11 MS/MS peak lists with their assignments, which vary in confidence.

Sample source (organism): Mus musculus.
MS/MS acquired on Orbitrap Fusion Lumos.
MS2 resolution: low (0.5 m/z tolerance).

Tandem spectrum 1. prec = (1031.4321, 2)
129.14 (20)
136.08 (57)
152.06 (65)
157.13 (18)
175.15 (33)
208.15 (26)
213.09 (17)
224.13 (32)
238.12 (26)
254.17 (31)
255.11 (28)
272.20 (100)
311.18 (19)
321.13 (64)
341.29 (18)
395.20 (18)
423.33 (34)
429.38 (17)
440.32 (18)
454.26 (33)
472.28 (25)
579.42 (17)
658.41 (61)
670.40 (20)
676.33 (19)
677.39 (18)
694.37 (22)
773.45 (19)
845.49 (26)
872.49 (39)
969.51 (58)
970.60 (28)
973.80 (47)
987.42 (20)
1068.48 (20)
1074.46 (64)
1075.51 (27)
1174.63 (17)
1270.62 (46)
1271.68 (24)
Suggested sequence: QPGMGPGS(+79.97)PVSDVDQEEPR
Est. probability: 99%
Elemental formula: C81H129N24O35PS
Cleavages seen: 8 of 18
Source protein: Phospholipid phosphatase-related protein type 3 (Plppr3, Q7TPB0)
Annotated peaks: y1 +R 175.15, y2 +P 272.20, y5 +QEE 658.41, y6 +D 773.45, y7 +V 872.49, y8 +D 987.42, y9 +S 1074.46, y11 +PV 1270.62, y1-H2O 157.13, y2-H2O 254.17, y12-H3PO4^2+ 670.40, b2-H2O 208.15, b5-NH3 454.26, b8-H3PO4 694.37, y11 iso1 1271.68

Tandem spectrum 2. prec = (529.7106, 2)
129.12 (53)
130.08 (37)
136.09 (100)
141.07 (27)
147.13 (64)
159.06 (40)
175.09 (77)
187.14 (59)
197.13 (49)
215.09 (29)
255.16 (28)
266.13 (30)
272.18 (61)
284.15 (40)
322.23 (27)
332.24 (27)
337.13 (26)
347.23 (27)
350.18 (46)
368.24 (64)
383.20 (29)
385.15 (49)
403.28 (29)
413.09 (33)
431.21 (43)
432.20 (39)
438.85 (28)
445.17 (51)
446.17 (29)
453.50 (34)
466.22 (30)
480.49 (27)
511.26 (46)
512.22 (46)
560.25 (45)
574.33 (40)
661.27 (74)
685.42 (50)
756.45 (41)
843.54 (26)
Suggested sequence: GELTDS(+79.97)NSR
Est. probability: 70%
Lower-ranked matches: GELTDSNS(+79.97)R - 25%; GELT(+79.97)DSNSR - 5%
Localization is not certain.
Source protein: Dentin matrix acidic phosphoprotein 1 (Dmp1, O55188)
Annotated peaks, taking the likeliest candidate: y1 +R 175.09, b2 +GE 187.14, y4-H3PO4 445.17, y5-H3PO4 560.25, y6-H3PO4 661.27, b4-H2O 383.20, a2 159.06, a3 272.18

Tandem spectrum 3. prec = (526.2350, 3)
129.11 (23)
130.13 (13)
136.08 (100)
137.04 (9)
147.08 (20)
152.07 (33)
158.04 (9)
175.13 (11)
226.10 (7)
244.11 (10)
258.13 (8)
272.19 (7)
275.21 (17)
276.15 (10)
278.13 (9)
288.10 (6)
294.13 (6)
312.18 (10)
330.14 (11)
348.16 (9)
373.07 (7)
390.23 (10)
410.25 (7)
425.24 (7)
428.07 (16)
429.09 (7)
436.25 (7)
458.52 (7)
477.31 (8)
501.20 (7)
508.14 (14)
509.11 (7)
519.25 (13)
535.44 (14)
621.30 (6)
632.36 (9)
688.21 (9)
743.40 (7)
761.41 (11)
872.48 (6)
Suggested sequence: NAS(+79.97)TSFQELEDKK
Est. probability: 40%
Lower-ranked matches: NASTS(+79.97)FQELEDKK - 35%; NAST(+79.97)SFQELEDKK - 25%
Localization is not certain.
Source protein: DnaJ homolog subfamily C member 2 (Dnajc2, P54103)
Annotated peaks, taking the likeliest candidate: y1 +K 147.08, y2 +K 275.21, y3 +D 390.23, y4 +E 519.25, y5 +L 632.36, y6 +E 761.41, b6 688.21, y1-H2O 129.11, y2-NH3 258.13, y4-H2O 501.20, y6-H2O 743.40, y7-NH3 872.48, a2 158.04

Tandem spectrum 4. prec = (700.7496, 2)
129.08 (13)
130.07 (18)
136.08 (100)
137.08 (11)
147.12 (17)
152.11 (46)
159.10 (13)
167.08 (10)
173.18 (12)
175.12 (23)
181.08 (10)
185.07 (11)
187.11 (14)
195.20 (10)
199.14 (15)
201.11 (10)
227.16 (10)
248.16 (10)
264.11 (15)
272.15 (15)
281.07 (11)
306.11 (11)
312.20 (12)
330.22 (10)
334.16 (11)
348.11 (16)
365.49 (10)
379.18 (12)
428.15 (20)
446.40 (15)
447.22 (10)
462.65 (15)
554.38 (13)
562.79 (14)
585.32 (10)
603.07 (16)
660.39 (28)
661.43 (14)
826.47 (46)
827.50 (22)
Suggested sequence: S(+79.97)QT(+79.97)PS(+79.97)PSTLSR
Est. probability: 90%
Elemental formula: C47H84N15O28P3
Cleavages seen: 2 of 10
Source protein: Ral GTPase-activating protein subunit alpha-1 (Ralgapa1, Q6GYP7)
Annotated peaks: y1 +R 175.12, y6 660.39, y8-H3PO4 826.47, b3-H3PO4 379.18, y6 iso1 661.43

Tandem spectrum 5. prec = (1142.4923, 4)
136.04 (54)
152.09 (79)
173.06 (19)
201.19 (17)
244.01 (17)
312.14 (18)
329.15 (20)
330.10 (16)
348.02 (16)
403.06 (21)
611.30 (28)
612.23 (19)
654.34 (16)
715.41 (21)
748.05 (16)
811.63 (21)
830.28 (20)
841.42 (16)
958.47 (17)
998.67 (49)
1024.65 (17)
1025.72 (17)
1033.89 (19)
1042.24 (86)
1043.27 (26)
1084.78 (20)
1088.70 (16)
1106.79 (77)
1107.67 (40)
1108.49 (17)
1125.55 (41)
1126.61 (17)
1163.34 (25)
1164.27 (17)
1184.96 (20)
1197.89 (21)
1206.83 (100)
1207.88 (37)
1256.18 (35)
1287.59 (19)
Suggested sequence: no confident match

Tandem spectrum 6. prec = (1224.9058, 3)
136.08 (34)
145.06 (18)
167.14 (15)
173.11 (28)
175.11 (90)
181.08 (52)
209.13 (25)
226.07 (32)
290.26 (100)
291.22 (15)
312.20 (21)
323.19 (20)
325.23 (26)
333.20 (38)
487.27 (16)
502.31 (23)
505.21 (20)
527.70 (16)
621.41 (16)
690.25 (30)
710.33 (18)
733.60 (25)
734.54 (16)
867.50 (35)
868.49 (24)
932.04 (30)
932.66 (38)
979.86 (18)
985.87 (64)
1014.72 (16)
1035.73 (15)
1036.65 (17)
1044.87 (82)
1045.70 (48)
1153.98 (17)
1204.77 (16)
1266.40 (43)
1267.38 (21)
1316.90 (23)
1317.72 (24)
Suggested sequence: none found

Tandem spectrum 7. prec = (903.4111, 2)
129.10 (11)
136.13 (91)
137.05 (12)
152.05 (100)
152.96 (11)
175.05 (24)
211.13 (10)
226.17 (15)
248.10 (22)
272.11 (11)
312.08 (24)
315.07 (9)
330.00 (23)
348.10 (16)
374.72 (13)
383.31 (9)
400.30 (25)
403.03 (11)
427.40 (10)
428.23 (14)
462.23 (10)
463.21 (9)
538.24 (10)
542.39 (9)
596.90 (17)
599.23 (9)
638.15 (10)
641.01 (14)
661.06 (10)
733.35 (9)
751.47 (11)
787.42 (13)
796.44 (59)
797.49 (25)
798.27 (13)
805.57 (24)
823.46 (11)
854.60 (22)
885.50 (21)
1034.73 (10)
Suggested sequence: unidentified

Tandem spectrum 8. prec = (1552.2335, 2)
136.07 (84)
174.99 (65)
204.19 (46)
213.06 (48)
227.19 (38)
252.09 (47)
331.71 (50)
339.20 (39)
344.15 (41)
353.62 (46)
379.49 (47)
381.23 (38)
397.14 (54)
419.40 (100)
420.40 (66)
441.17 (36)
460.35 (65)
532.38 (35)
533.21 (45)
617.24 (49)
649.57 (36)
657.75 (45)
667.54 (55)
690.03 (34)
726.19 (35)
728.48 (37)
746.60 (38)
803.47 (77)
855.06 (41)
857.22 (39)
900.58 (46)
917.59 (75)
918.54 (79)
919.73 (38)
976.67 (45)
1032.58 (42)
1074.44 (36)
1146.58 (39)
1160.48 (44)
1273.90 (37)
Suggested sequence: unassigned

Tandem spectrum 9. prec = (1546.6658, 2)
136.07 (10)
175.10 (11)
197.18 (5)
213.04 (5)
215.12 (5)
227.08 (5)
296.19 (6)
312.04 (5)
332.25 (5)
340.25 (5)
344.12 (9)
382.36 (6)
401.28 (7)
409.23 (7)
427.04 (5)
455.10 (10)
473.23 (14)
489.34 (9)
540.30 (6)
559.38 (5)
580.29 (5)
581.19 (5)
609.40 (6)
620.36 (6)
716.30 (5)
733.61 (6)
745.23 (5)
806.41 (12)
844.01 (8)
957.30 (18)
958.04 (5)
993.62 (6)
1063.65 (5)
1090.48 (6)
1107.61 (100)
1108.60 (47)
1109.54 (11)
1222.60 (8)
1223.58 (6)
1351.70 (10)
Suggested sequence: not identified

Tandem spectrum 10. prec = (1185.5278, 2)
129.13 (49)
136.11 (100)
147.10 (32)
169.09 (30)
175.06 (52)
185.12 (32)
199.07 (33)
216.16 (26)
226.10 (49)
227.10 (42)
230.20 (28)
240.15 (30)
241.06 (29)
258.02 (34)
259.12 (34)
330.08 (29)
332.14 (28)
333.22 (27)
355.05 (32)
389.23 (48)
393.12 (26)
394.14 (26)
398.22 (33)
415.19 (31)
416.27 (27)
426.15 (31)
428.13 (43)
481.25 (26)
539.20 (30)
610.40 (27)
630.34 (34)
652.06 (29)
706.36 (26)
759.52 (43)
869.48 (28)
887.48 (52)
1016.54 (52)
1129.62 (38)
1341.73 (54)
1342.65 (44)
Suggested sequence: no peptide assigned

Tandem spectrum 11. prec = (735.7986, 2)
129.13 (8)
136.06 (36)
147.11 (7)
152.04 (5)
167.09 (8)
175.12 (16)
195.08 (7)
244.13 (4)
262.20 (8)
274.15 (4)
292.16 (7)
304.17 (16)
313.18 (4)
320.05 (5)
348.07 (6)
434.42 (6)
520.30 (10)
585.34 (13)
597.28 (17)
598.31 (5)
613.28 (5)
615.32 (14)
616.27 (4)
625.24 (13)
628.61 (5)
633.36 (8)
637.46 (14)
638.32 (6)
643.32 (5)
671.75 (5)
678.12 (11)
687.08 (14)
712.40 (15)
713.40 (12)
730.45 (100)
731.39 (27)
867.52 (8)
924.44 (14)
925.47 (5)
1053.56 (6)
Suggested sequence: S(+79.97)SYEGHPLSEER
Est. probability: 65%
Lower-ranked matches: SS(+79.97)YEGHPLSEER - 30%
Localization is not certain.
Source protein: Secretogranin-1 (Chgb, P16014)
Annotated peaks, taking the likeliest candidate: y1 +R 175.12, y2 +E 304.17, y4 +SE 520.30, y5 +L 633.36, y6 +P 730.45, y7 +H 867.52, y7^2+ 434.42, y8 +G 924.44, y9 +E 1053.56, y5-H2O 615.32, y6-H2O 712.40, b3-H3PO4 320.05, b6-H3PO4 643.32, parent-H3PO4^2+ 687.08, imm Y 136.06, y6 iso1 731.39, y8 iso1 925.47